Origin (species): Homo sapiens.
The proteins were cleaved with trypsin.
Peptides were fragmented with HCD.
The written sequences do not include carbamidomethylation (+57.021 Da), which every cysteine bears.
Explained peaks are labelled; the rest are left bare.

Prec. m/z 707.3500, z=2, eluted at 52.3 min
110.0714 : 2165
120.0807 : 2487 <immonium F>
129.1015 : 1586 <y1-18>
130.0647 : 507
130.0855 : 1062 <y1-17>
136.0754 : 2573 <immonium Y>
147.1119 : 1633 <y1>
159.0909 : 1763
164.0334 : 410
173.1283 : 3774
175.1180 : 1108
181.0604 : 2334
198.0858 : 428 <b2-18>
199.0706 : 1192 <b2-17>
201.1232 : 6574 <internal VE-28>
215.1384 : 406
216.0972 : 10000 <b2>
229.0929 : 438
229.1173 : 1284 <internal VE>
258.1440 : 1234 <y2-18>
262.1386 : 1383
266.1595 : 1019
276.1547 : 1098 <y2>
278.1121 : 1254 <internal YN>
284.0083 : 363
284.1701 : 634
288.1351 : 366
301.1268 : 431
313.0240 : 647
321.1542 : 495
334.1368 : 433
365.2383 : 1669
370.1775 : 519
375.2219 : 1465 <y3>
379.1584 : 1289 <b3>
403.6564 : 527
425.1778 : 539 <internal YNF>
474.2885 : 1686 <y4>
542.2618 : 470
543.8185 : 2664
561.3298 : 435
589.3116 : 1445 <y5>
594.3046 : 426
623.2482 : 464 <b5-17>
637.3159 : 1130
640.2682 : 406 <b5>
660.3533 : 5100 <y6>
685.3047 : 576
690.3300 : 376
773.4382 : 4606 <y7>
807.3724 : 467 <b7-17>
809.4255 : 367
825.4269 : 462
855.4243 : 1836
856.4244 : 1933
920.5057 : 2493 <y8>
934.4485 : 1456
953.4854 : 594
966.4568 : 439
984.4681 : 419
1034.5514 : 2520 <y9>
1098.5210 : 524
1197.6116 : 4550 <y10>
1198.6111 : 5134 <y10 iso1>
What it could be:
1. SQYNFIADVVEK with an M+1 precursor, 90%
Mods: none
Formula: C64H97N15O21
Bond coverage: 10 of 11
From protein: Serine protease HTRA2, mitochondrial (HTRA2, O43464)
Location: 145-156
Stretches of unproven order: S1-Q2